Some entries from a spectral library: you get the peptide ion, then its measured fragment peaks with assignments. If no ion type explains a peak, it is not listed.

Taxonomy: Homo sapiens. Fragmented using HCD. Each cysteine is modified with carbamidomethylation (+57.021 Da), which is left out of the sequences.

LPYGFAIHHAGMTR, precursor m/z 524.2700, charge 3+
993.50 <17.8> [y9]
922.47 <17.8> [y8]
809.38 <75.0> [y7]
680.83 <51.5> [y12++]
672.32 <100.0> [y6]
649.33 <11.5> [b6]
621.34 <8.3> [a6]
599.30 <60.2> [y11++]
570.79 <15.3> [y10++]
535.27 <95.2> [y5]
497.26 <15.3> [y9++]
486.91 <13.3> [y13+++ isotope]
486.58 <9.9> [y13+++]
464.23 <42.5> [y4]
439.20 <15.9> [YGFA internal]
405.20 <43.1> [y7++]
368.16 <12.8> [YGF internal]
336.67 <40.5> [y6++]
318.15 <12.4> [PYG internal]
276.13 <24.2> [GFA internal]
275.12 <12.6> [HH internal]
261.12 <14.5> [PY internal]
251.15 <8.3> [IH internal]
233.13 <64.8> [PY-CO internal]
211.14 <15.5> [b2]
209.10 <4.9> [HA internal]
205.10 <10.4> [GF internal]
183.15 <21.3> [a2]
175.12 <19.5> [y1]
136.08 <27.2> [immonium Y]
120.08 <58.3> [immonium F]
110.07 <41.8> [immonium H]
Probability: 99%